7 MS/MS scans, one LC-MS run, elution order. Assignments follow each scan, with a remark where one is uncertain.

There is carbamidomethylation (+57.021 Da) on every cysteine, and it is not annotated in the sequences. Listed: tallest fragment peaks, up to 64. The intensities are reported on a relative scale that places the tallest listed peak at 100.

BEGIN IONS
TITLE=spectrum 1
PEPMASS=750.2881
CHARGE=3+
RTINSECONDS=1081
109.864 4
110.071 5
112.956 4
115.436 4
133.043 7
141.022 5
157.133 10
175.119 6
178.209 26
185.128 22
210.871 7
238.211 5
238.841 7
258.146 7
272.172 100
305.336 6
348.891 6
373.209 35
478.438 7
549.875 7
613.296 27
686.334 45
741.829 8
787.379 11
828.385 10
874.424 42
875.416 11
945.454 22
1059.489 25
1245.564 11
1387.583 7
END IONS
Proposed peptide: GECCHTECLGGCSQPEDPR
Match probability: 60%
Lower-ranked matches: other [40%]
Measured neutral mass: 2247.842 Da
Annotation:
immonium H: 110.071
immonium C(cam): 133.043
y1: 175.119
y2: 272.172
y5: 613.296
y7: 828.385

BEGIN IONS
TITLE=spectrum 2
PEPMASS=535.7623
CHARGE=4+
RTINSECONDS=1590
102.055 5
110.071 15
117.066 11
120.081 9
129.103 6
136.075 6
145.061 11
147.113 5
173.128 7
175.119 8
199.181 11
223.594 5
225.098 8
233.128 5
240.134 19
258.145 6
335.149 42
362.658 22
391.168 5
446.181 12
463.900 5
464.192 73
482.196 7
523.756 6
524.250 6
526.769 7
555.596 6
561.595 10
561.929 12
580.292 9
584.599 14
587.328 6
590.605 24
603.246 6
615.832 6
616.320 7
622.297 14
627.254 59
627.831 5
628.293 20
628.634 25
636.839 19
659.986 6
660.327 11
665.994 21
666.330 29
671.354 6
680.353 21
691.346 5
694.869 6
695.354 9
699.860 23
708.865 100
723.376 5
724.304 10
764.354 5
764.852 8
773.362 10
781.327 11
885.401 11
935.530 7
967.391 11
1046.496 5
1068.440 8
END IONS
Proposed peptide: GSLISHQLVHTGEGPYECR
Match probability: 99%
Error: +1.6 ppm
Matched intensity: 73%
Bonds covered: 16 of 18
Measured neutral mass: 2139.020 Da
Annotation:
immonium E: 102.055
immonium H: 110.071
a2: 117.066
immonium Y: 136.075
b2: 145.061
y1: 175.119
y3-H2O++: 223.594
SH internal: 225.098
b3-H2O: 240.134
b3: 258.145
y2: 335.149
y5++: 362.658
y6++: 391.168
y3-H2O: 446.181
y3: 464.192
y14+++: 561.595
y14+++ 13C: 561.929
b11++: 587.328
y15+++: 590.605
b12++: 615.832
y4: 627.254
y17+++: 665.994
y17+++ 13C: 666.330
b13-H2O++: 671.354
b13++: 680.353
b14-H2O++: 699.860
b14++: 708.865
b7: 723.376
y5: 724.304
y13-H2O++: 764.354
y13-NH3++: 764.852
y13++: 773.362
y6: 781.327
y15++: 885.401
b9: 935.530
y8: 967.391
y9: 1068.440

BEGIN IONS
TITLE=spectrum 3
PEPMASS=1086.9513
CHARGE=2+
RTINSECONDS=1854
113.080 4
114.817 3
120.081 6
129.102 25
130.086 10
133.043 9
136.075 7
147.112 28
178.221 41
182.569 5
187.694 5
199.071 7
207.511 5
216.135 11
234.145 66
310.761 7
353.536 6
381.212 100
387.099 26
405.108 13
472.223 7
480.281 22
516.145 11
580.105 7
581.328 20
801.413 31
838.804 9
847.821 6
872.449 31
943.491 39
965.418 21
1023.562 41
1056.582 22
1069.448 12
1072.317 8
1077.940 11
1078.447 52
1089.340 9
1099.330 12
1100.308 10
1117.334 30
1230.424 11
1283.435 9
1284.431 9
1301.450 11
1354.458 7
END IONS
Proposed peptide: EDCECDNGHLAAGYTVFSK
Match probability: 99%
Error: -0.4 ppm
Matched intensity: 76%
Bonds covered: 10 of 18
Measured neutral mass: 2171.888 Da
Annotation:
immonium F: 120.081
y1-H2O: 129.102
y1-NH3: 130.086
immonium C(cam): 133.043
immonium Y: 136.075
y1: 147.112
y2-H2O: 216.135
y2: 234.145
y3: 381.212
b3-H2O: 387.099
b3: 405.108
y4: 480.281
b4-H2O: 516.145
y5: 581.328
y7: 801.413
b15-NH3++: 838.804
y8: 872.449
y9: 943.491
y10: 1056.582
precursor-H2O++: 1077.940
precursor-NH3++: 1078.447
a9: 1089.340
b9-NH3: 1100.308
b9: 1117.334
b10: 1230.424
b11-H2O: 1283.435
b11-NH3: 1284.431
b11: 1301.450

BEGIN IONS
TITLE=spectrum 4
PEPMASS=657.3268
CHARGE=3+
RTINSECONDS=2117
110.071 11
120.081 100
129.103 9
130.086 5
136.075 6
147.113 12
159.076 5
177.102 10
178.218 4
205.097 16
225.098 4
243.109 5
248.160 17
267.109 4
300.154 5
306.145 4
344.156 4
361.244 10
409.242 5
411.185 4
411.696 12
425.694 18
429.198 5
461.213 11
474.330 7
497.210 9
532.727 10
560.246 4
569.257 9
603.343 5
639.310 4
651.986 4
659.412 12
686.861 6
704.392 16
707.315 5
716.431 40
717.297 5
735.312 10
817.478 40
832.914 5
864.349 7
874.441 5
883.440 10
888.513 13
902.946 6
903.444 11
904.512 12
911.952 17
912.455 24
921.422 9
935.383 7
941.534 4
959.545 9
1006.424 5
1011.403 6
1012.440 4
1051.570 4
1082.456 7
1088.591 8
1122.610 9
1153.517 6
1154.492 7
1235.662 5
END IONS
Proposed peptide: FGTYEHFEAATGGQLLTK
Match probability: 99%
Error: +0.2 ppm
Matched intensity: 73%
Bonds covered: 15 of 17
Measured neutral mass: 1968.959 Da
Annotation:
immonium H: 110.071
immonium F: 120.081
y1-H2O: 129.103
y1-NH3: 130.086
immonium Y: 136.075
y1: 147.113
GT internal: 159.076
a2: 177.102
b2: 205.097
GGQ internal: 243.109
y2: 248.160
EH internal: 267.109
b3: 306.145
TGGQ internal: 344.156
y3: 361.244
y8++: 409.242
y4: 474.330
b8-H2O++: 497.210
b9-H2O++: 532.727
y6: 659.412
y13++: 686.861
a6: 707.315
y7: 716.431
b6-H2O: 717.297
b6: 735.312
y8: 817.478
y15++: 832.914
y16-H2O++: 874.441
y16++: 883.440
y9: 888.513
y17-H2O++: 902.946
y17-H2O++ 13C: 903.444
y17++: 911.952
y17++ 13C: 912.455
y10-H2O: 941.534
y10: 959.545
b9: 1082.456
y11: 1088.591
y12: 1235.662

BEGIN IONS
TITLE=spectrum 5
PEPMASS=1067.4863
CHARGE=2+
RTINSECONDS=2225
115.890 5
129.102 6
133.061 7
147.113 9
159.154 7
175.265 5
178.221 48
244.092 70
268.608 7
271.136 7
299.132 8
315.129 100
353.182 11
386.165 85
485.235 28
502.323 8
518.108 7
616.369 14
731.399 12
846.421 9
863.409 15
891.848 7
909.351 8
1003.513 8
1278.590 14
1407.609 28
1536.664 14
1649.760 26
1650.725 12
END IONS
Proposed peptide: DQAAVLEEDTTDDDNLELK
Match probability: 99%
Error: -0.8 ppm
Matched intensity: 73%
Bonds covered: 12 of 18
Measured neutral mass: 2132.958 Da
Annotation:
y1-H2O: 129.102
y1: 147.113
b2: 244.092
QAA internal: 271.136
b3: 315.129
b4: 386.165
b5: 485.235
y4: 502.323
y5: 616.369
y6: 731.399
y7: 846.421
y11: 1278.590
y12: 1407.609
y13: 1536.664
y14: 1649.760

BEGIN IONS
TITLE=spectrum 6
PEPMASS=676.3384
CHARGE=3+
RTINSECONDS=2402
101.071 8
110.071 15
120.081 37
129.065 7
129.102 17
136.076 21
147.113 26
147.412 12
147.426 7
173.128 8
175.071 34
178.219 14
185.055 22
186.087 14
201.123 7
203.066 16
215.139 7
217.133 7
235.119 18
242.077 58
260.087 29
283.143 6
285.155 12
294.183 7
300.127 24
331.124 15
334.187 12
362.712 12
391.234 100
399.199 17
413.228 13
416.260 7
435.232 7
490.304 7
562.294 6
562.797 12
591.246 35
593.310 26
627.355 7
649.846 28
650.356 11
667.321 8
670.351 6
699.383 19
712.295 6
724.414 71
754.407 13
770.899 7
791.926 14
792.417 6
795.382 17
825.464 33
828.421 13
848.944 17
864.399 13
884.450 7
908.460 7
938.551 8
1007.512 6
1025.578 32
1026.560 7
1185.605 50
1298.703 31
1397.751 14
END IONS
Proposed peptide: DSGANGQVICSLTPHVPFK
Match probability: 99%
Error: -0.4 ppm
Matched intensity: 82%
Bonds covered: 16 of 18
Measured neutral mass: 2025.993 Da
Annotation:
immonium Q: 101.071
immonium H: 110.071
immonium F: 120.081
GA internal: 129.065
y1-H2O: 129.102
y1: 147.113
SL-CO internal: 173.128
a2: 175.071
b2-H2O: 185.055
AN internal: 186.087
SL internal: 201.123
b2: 203.066
LT internal: 215.139
PH internal: 235.119
b3-H2O: 242.077
b3: 260.087
GQV internal: 285.155
y2: 294.183
NGQ internal: 300.127
b4: 331.124
PHV internal: 334.187
y6++: 362.712
y3: 391.234
NGQV internal: 399.199
y7++: 413.228
TPHV internal: 435.232
y4: 490.304
y10++: 593.310
y5: 627.355
y11++: 649.846
y11++ 13C: 650.356
y12++: 699.383
b8-NH3: 712.295
y6: 724.414
y13-H2O++: 754.407
y14++: 791.926
y14++ 13C: 792.417
y7: 825.464
y15++: 848.944
y16++: 884.450
y8: 938.551
y9: 1025.578
y10: 1185.605
y11: 1298.703
y12: 1397.751

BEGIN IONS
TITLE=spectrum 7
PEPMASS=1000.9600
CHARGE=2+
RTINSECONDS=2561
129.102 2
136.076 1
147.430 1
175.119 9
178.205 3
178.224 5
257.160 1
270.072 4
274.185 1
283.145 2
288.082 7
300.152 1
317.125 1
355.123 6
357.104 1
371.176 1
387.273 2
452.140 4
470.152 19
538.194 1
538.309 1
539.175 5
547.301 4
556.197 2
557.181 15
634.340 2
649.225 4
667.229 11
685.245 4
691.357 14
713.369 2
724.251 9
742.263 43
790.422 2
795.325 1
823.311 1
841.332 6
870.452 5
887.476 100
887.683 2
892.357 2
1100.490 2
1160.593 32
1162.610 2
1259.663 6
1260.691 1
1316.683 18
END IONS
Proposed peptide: [-17.0265]-QAGDDSQGVCIPVGSCLVR
Match probability: 99%
Error: -1.9 ppm
Matched intensity: 89%
Bonds covered: 14 of 18
Measured neutral mass: 1999.905 Da
Annotation:
y1: 175.119
y2-NH3: 257.160
y2: 274.185
GDD internal: 288.082
GVC internal: 317.125
b4: 355.123
CIP internal: 371.176
y3: 387.273
b5-H2O: 452.140
b5: 470.152
b6-H2O: 539.175
y4: 547.301
b6: 557.181
y5: 634.340
b7-H2O: 667.229
b7: 685.245
y6: 691.357
b8-H2O: 724.251
b8: 742.263
y7: 790.422
b9-H2O: 823.311
b9: 841.332
y8-NH3: 870.452
y8: 887.476
y10: 1160.593
y11: 1259.663
y12: 1316.683

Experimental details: Spectra were recorded on Orbitrap Fusion ETD using HCD fragmentation. The sample consists of synthetic peptides.